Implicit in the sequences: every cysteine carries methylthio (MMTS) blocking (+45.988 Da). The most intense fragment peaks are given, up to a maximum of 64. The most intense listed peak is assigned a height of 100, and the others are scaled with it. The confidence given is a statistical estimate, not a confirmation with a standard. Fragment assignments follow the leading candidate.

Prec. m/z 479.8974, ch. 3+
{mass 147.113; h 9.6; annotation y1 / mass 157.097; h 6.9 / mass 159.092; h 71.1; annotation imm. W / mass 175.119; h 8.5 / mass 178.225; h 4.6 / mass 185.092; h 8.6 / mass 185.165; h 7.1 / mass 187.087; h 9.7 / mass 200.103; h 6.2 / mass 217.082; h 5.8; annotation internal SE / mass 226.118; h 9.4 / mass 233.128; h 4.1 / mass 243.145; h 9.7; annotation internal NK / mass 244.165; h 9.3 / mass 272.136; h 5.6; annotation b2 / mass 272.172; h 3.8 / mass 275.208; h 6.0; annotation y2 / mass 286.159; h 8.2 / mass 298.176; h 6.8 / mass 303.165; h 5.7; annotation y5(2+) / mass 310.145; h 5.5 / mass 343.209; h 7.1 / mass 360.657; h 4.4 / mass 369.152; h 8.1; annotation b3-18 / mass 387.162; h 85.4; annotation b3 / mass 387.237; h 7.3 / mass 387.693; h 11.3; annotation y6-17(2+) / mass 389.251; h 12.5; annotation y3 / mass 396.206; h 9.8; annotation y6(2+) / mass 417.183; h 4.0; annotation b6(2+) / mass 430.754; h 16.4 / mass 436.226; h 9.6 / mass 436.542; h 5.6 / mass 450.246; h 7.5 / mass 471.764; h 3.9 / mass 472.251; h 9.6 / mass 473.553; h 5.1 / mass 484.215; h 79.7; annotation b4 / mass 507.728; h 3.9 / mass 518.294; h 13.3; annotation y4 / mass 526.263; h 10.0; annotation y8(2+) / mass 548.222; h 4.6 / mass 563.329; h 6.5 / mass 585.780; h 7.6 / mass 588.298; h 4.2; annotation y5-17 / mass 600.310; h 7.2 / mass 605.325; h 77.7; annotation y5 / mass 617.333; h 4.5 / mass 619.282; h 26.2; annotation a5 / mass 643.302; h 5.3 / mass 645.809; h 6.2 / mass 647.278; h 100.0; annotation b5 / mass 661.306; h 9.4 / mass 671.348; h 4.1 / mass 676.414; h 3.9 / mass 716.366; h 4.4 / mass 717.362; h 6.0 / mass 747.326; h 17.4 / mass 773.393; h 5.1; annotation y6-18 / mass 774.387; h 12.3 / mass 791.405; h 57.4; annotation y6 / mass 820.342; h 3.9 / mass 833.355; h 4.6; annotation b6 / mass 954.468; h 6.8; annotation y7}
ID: RDDPYWSENKK
Conf.: 99%
Formula: C63H92N18O21; Calculated mass: 1436.6684 Da; Protein: SAFB-like transcription modulator (Sltm, Q8CH25)

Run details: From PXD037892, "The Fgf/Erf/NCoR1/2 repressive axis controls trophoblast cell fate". Biological source: Mus musculus. The study asks how Fgf/Erk signalling inhibition in mouse trophoblast stem cells turns the repressor Erf into a partner of the NCoR1/2 co-repressor complex to drive differentiation. Flag-tagged Erf or Tbl1x was pulled down from nuclear extracts of PD0325901-treated cells and interactors were identified by mass spectrometry. These two runs are Tbl1x-3xFlag pull-downs after PD treatment. Sample conditions: strain: TSGFP trophoblast stem cell line; material: trophoblast stem cells; genotype: Tbl1x-3xFlag overexpression; treatment: PD0325901; dose: 3 µM; extract: anti-FLAG co-immunoprecipitation of nuclear extract, on-bead digest; method: Orbitrap Fusion Lumos. Protease for the digest: trypsin. For these spectra the fragmentation method was HCD.